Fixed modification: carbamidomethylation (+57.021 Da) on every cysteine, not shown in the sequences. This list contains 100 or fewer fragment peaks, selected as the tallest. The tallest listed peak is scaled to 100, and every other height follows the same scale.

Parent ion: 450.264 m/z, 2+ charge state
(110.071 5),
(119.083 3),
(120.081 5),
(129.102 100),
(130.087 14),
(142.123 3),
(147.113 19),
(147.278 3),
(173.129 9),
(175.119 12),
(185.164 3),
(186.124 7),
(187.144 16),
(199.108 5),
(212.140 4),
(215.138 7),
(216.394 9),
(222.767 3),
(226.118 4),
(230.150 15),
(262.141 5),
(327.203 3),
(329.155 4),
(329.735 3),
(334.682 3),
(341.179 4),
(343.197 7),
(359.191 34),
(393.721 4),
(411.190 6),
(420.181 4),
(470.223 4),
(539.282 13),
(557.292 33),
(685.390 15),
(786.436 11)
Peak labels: 129.10 [y1-18], 130.09 [y1-17], 147.11 [y1], 187.14 [a2], 199.11 [int PT], 212.14 [int TK-18], 215.14 [b2], 230.15 [int TK], 262.14 [y2], 327.20 [int TKP], 334.68 [y6-17(2+)], 341.18 [y3-18], 343.20 [y6(2+)], 359.19 [y3], 393.72 [y7(2+)], 539.28 [y5-18], 557.29 [y5], 685.39 [y6], 786.44 [y7]
Best candidate: ITKPTPDK
Confidence: firm
Explained intensity: 78%
Backbone bonds with an ion: 6 of 7
Source protein: Polar tube protein 2 (H312_03393, A0A059EWU7)
Location: 139-146
Taxon: Anncaliia algerae
Neutral mass: 898.513 Da
Order not shown by the fragments: P4-T5

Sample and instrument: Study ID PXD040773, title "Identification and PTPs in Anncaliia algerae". The sample derives from Anncaliia algerae. Conditions of this sample: material: purified polar tubes from germinated spores; extract: total extract: 2.5% SDS with 100 mM DTT. Enzyme used for proteolysis: trypsin. Mass spectrometer: Q Exactive HF. Fragmentation method: HCD.